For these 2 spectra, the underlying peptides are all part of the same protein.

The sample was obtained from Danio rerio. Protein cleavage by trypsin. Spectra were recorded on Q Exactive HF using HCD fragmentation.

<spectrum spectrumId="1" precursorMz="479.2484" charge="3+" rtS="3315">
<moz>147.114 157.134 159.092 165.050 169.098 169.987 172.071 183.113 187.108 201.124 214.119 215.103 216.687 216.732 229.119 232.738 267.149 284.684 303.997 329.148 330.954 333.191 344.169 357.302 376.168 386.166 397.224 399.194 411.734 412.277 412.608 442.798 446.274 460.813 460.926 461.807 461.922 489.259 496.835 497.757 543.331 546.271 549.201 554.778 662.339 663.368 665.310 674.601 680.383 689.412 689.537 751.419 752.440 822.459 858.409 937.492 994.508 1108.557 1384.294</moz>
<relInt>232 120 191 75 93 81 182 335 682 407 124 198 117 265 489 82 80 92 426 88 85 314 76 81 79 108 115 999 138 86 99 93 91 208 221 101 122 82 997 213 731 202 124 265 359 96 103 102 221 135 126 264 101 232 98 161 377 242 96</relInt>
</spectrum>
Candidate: IDVNGDAAHPLWK - very high
Assignments: y4 (543.331); b2 (229.119); a2 (201.124); y9 (994.508); y2 (333.191); y10++ (554.778); y6 (751.419); y10 (1108.557); y1 (147.114); y7 (822.459); y5 (680.383); y9++ (497.757); y10-NH3++ (546.271); imm. W (159.092); y8 (937.492); y7++ (411.734); internal PLW (397.224); internal DVNG (386.166); y5-NH3 (663.368); y3 (446.274)

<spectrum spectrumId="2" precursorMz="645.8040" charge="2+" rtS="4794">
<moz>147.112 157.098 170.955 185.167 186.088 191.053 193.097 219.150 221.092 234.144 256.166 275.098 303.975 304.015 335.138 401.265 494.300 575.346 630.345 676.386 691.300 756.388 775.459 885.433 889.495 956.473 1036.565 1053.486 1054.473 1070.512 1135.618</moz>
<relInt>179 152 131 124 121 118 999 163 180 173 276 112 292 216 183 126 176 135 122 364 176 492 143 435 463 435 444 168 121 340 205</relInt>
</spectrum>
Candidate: GYNAEFDLFSK - very high
Assignments: a2 (193.097); y6 (756.388); y7 (885.433); y8 (956.473); y9 (1070.512); b3 (335.138); b2 (221.092); y1 (147.112); y4 (494.300); y2 (234.144); y9-NH3 (1053.486); internal NA (186.088)

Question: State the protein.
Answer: Glutathione peroxidase (gpx4b, A0A8M1N743).

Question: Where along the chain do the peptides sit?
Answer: GYNAEFDLFSK (116-126), IDVNGDAAHPLWK (127-139).

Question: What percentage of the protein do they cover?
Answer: The peptides cover 24 of the 191 residues, i.e. 13%.